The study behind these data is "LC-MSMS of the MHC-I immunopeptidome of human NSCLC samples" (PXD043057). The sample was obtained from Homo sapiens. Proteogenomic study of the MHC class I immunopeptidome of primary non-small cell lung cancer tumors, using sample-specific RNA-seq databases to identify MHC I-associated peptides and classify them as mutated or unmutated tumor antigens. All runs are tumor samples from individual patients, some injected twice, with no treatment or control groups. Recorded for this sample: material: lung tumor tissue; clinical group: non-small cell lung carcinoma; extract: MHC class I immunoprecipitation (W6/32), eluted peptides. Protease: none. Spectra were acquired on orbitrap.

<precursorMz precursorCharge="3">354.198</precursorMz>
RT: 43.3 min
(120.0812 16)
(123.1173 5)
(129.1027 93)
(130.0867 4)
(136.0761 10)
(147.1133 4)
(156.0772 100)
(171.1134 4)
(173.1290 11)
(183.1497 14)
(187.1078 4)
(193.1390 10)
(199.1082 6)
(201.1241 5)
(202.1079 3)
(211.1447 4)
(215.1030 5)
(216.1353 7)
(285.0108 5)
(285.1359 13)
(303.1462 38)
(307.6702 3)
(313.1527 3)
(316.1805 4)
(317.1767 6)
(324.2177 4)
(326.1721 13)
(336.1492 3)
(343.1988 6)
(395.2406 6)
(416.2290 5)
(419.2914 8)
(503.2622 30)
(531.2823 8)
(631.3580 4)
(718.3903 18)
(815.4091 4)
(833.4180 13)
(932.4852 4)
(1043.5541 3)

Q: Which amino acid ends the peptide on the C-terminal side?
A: Residue: histidine (H).

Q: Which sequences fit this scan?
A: KVDSKSLFH, 99%

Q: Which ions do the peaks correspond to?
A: 120.08 imm. F, 156.08 y1, 173.13 internal SL-CO, 187.11 internal VD-CO, 201.12 internal SL, 211.14 b2-NH3, 215.10 internal VD, 216.14 internal SK, 285.14 y2-H2O, 303.15 y2, 307.67 y5-NH3^2, 316.18 y5^2, 326.17 b3-NH3, 343.20 b3, 416.23 y3, 503.26 y4, 631.36 y5, 718.39 y6, 815.41 y7-H2O, 833.42 y7, 932.49 y8

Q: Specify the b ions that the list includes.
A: b3.